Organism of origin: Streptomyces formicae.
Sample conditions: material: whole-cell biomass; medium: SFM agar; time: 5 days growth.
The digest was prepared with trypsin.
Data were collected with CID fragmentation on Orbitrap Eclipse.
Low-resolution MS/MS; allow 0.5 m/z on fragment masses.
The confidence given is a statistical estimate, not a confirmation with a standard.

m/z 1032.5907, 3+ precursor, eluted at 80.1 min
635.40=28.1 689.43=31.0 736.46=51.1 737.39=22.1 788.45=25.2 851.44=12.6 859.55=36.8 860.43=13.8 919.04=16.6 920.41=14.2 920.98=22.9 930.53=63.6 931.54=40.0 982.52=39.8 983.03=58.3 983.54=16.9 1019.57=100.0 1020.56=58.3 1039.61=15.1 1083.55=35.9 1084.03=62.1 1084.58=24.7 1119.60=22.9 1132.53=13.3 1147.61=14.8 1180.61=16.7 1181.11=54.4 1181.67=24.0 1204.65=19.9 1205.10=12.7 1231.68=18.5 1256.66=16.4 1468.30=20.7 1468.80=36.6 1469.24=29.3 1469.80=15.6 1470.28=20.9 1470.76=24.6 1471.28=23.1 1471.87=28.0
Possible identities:
1) (tmtpro)-GVIDVAAPGGDK(tmtpro)FQIPADTPSK(tmtpro)	0.99
Modified residues: a TMTpro tag on the N-terminus, a TMTpro tag on K12 and a TMTpro tag on K22; Monoisotopic mass: 3094.7484 Da; From protein: Secreted subtilisin-like protease (KY5_1731, A0A291Q4X0); Protein's organism: Streptomyces formicae; Measured neutral mass: 3094.750 Da
Assignments: 635.40 [y3], 689.43 [b4], 736.46 [y4], 737.39 [y4 isotope], 788.45 [b5], 851.44 [y5], 859.55 [b6], 860.43 [b6 isotope], 920.98 [y11++], 930.53 [b7], 931.54 [b7 isotope], 983.03 [b14++], 1019.57 [y7], 1020.56 [y7 isotope], 1084.03 [y15++], 1119.60 [y16++], 1132.53 [y8], 1181.11 [b18++], 1204.65 [y18++], 1231.68 [b19++], 1256.66 [b11]